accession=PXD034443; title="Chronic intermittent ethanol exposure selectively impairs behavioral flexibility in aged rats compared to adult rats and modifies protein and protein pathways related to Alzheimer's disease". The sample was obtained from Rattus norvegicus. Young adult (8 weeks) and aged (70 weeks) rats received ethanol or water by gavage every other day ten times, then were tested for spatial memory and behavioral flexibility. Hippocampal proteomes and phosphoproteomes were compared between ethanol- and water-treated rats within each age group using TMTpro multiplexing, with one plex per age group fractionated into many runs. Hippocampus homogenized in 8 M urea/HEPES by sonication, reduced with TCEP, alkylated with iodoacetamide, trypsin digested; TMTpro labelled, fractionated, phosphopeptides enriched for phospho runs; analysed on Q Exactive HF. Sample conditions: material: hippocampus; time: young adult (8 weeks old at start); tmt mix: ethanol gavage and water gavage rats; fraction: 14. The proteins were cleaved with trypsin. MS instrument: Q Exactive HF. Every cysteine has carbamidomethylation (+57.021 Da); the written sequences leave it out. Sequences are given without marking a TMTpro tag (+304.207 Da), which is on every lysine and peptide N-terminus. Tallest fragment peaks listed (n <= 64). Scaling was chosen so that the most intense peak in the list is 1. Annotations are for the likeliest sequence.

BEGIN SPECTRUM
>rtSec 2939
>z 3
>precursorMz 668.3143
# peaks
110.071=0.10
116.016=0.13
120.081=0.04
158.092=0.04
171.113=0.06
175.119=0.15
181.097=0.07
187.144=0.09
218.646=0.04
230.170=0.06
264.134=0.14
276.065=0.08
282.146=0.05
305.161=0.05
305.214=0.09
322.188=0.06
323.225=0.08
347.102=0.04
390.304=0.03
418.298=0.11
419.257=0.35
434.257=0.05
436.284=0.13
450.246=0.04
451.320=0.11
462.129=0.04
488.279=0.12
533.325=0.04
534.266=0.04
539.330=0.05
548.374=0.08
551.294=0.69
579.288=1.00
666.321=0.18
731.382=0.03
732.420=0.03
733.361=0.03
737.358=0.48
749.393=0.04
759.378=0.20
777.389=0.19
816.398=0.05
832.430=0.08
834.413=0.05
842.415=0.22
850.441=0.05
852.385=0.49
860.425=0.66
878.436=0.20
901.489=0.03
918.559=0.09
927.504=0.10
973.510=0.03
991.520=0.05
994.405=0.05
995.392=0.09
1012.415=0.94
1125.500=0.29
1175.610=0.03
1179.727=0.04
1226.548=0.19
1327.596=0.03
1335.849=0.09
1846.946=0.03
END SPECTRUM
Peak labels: {"175.12": "y1", "322.19": "y2", "450.25": "y3", "551.29": "y4", "666.32": "y5", "737.36": "y6", "852.39": "y7", "1012.42": "y8", "1125.50": "y9", "1226.55": "y10", "1327.60": "y11", "419.26": "b1", "579.29": "b2", "777.39": "b4", "878.44": "b5", "991.52": "b6", "158.09": "y1-NH3", "305.16": "y2-NH3", "534.27": "y4-NH3", "994.41": "y8-H2O", "995.39": "y8-NH3", "759.38": "b4-H2O", "860.43": "b5-H2O", "973.51": "b6-H2O", "749.39": "a4", "850.44": "a5", "276.07": "int(CD)", "347.10": "int(CDA)", "462.13": "int(CDAD)", "120.08": "imm F", "305.21": "cleaved tag"}
Assignment: NCPTTICDADTQFR
How sure: 99%
PTMs: only the fixed ones
Elemental formula: C76[13C]7H132N22[15N]2O29S2
Theoretical neutral mass: 2001.9209 Da
Error: +0.1 ppm
Backbone bonds with an ion: 13 of 13
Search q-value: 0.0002
Protein: Sortilin-related receptor (Sorl1, P0DSP1)
Protein positions: 1111-1124
Measured neutral mass: 2001.921 Da
Order not fixed by the main ion series: none